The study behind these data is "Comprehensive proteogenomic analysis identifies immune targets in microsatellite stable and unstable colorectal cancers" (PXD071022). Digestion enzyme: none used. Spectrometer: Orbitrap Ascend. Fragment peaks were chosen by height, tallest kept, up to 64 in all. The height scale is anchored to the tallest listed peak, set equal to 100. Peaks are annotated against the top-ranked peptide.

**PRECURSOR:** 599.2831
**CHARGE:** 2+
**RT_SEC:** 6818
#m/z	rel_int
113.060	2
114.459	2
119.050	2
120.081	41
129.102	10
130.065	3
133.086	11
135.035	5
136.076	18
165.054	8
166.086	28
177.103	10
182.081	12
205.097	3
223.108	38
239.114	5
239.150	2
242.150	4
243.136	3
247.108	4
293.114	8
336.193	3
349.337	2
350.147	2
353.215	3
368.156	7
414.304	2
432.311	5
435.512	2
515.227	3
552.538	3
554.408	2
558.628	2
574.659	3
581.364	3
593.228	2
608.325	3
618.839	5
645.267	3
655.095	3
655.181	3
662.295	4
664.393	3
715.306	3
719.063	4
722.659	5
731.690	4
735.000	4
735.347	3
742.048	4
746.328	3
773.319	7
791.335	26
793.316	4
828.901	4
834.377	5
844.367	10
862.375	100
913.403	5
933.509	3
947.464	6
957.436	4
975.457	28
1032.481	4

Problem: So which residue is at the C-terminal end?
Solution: Phenylalanine, symbol F.

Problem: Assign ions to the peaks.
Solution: 166.086: y1 +F, 223.108: y2 +G, 336.193: y3 +I, 239.114: b2 +TH, 368.156: b3 +E, 515.227: b4 +F, 662.295: b5 +F, 791.335: b6 +E, 862.375: b7 +A, 975.457: b8 +I, 1032.481: b9 +G, 205.097: y2-18, 350.147: b3-18, 773.319: b6-18, 844.367: b7-18, 834.377: a7, 947.464: a8, 242.150: internal-AIG, 120.081: immonium F

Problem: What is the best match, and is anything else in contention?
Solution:
1. THEFFEAIGF, 99%